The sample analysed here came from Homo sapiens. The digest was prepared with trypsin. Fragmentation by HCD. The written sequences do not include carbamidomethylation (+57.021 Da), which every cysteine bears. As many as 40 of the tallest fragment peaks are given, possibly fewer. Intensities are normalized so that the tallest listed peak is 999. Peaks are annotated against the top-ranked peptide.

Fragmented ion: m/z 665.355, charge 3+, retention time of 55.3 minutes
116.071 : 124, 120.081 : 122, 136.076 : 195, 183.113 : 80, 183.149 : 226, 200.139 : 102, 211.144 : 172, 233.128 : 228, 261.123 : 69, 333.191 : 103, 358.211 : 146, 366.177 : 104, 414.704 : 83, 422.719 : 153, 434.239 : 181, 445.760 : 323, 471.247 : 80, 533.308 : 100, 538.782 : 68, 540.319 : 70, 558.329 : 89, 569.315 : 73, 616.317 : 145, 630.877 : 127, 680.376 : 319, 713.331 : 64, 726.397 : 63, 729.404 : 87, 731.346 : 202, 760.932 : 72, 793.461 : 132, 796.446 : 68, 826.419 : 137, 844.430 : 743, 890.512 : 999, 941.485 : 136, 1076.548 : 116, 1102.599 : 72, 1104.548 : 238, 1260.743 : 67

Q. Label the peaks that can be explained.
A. 333.191 (y(2)+ +WK); 434.239 (y(3)+ +T); 533.308 (y(4)+ +V); 680.376 (y(5)+ +F); 793.461 (y(6)+ +L); 890.512 (y(7)+ +P); 445.760 (y(7)++); 211.144 (b(2)+ +LP); 729.404 (b(6)+); 844.430 (b(7)+ +D); 422.719 (b(7)++); 941.485 (b(8)+ +P); 471.247 (b(8)++); 1104.548 (b(9)+ +Y); 826.419 (b(7)-H2O+); 183.149 (a(2)+); 1076.548 (a(9)+); 233.128 (internal PY-CO); 261.123 (internal PY); 358.211 (internal PLF); 558.329 (internal PLFVT); 616.317 (internal PRFTN); 731.346 (internal PRFTND); 120.081 (immonium F); 136.076 (immonium Y)

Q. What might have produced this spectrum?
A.
  LPRFTNDPYPLFVTWK	confident, 99%

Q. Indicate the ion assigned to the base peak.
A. m/z 890.512 is identified as y(7)+, representing the last 7 residues (PLFVTWK), charge 1+.